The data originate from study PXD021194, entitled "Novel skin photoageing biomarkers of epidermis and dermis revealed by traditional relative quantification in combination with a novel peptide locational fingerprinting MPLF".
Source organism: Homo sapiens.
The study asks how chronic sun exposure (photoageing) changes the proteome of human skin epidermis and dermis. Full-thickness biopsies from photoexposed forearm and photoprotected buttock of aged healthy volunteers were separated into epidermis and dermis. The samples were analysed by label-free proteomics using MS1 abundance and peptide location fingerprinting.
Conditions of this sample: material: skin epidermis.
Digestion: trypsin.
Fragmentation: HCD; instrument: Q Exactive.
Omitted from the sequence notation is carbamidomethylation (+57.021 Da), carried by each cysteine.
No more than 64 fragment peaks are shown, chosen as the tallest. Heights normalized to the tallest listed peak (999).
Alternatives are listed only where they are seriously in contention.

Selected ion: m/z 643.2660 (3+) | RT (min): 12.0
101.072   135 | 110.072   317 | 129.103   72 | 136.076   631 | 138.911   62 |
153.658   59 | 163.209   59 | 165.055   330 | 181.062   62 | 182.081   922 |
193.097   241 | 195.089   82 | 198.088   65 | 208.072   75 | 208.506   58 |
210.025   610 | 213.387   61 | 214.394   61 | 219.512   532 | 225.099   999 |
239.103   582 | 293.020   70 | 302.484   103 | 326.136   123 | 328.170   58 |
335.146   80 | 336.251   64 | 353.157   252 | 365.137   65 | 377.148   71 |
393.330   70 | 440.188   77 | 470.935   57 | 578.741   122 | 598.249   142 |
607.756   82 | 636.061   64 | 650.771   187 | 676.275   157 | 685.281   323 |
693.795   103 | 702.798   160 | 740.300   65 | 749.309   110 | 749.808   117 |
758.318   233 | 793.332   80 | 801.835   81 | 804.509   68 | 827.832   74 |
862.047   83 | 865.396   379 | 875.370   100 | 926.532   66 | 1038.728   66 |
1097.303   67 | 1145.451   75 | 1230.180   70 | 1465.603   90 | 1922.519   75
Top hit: SHQSSYGQHGSGSSQSSGY
Estimated confidence: 99%
Other candidates: none
Modified residues: none | Share of listed intensity explained: 54% | Cleavages seen: 10 of 18 | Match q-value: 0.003 | Neutral mass: 1926.776 Da | Cleavage: one end was not made by the enzyme
Explained peaks: 101.072 is Imm-Q, 110.072 is Imm-H, 136.076 is Imm-Y, 182.081 is y1, 195.089 is int HG, 225.099 is b2, 239.103 is y2, 326.136 is y3, 335.146 is b3-H2O, 353.157 is b3, 440.188 is b4, 578.741 is b11(2+), 598.249 is b12-H2O(2+), 650.771 is b13(2+), 685.281 is b14-H2O(2+), 749.309 is b15-H2O(2+), 749.808 is b15-NH3(2+), 758.318 is b15(2+), 801.835 is b16(2+), 875.370 is b8